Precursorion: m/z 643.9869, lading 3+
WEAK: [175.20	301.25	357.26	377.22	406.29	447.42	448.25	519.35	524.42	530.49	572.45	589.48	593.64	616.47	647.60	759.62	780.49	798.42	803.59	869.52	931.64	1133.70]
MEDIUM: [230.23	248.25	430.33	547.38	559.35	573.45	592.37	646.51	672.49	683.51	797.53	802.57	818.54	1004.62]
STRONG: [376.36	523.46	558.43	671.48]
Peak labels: 376.36 [y(1)], 523.46 [y(2)], 683.51 [y(3)], 797.53 [y(4)], 301.25 [b(1)], 430.33 [b(2)], 558.43 [b(3)], 671.48 [b(4)], 802.57 [b(5)], 1004.62 [b(7)], 1133.70 [b(8)], 780.49 [y(4)-NH3], 530.49 [a(3)], 377.22 [y(1)+i], 524.42 [y(2)+i], 559.35 [b(3)+i], 672.49 [b(4)+i], 798.42 [y(4)+i], 803.59 [b(5)+i]
Potential peptides:
* [TMT6plex]-AEQLMSDENC[Carbamidomethyl]FK[TMT6plex] (confidence 99%)
Mods: a TMT 6/10/11-plex tag on the N-terminus, carbamidomethylation on C10 and a TMT 6/10/11-plex tag on K12
Chemical formula: C76[13C]8H134N18[15N]2O27S2
Theoretical neutral mass: 1928.9378 Da
Precursor mass error: +0.6 ppm
Protein: Paired amphipathic helix protein Sin3a (SIN3A, Q96ST3)

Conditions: The sample was prepared from Homo sapiens. Proteins were subjected to digestion with trypsin. Data were collected with HCD fragmentation on Orbitrap Fusion. The fragment scans are low resolution (about ±0.5 m/z).